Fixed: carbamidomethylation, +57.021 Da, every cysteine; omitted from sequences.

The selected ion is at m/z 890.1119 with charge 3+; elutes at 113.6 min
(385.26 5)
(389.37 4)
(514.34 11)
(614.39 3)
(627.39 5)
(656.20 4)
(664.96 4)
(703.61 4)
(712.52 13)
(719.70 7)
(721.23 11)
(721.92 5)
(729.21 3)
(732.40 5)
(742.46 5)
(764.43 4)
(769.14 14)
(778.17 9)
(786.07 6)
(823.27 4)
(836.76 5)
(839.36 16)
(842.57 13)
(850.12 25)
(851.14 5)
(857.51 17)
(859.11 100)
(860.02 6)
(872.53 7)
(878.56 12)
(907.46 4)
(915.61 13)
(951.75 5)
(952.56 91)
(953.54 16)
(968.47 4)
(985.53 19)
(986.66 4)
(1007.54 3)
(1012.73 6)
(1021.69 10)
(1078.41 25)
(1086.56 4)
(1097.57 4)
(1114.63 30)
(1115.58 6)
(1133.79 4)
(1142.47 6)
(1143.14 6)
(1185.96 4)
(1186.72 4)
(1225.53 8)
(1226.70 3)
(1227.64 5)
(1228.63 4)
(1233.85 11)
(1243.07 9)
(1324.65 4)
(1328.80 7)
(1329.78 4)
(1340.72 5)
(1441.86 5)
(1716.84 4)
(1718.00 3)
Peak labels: y_3 at 385.26, y_4 at 514.34, y_5 at 627.39, y_6 at 742.46, y_7 at 857.51, y_8 at 985.53, y_9 at 1114.63, y_10 at 1227.64, y_10 2+ at 614.39, y_11 at 1328.80, y_11 2+ at 664.96, y_12 2+ at 729.21, y_14 at 1716.84, y_14 2+ at 859.11, y_15 2+ at 915.61, b_8 at 952.56, b_11 at 1340.72, b_12 at 1441.86, b_12 2+ at 721.23, b_13 2+ at 778.17, b_14 2+ at 842.57, b_17 2+ at 1021.69, b_18 2+ at 1078.41, b_21 2+ at 1243.07, y_8-NH3 at 968.47, y_9-NH3 at 1097.57, y_14-H2O 2+ at 850.12, b_12-H2O 2+ at 712.52, b_13-H2O 2+ at 769.14, b_21-H2O 2+ at 1233.85, b_7 or y_7-H2O at 839.36, b_8 13C at 953.54, y_8 13C at 986.66, y_9 13C at 1115.58, y_10 13C at 1228.63, y_11 13C at 1329.78, y_14 13C at 1718.00
Sequences that fit:
1. SR[Label:13C(6)15N(4)]LDEVEIPYQTLEQDDIESIR[Label:13C(6)15N(4)], confident
Calculated mass: 2667.3142 Da
Precursor mass error: -0.1 ppm
Protein match: Uncharacterized protein (NWMN_1324, A0A0H3KGE4)
Species: Staphylococcus aureus
Precursor neutral mass: 2667.314 Da
Residues the ladder does not order: S1-E7, P9-Y10, S20-I21

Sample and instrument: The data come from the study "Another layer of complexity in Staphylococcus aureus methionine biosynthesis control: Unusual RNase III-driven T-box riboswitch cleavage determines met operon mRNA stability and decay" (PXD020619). Organism of origin: Staphylococcus aureus subsp. aureus str. Newman. Cleavage enzyme: trypsin. The fragmentation method was CID. Fragment m/z values are accurate only to about 0.5.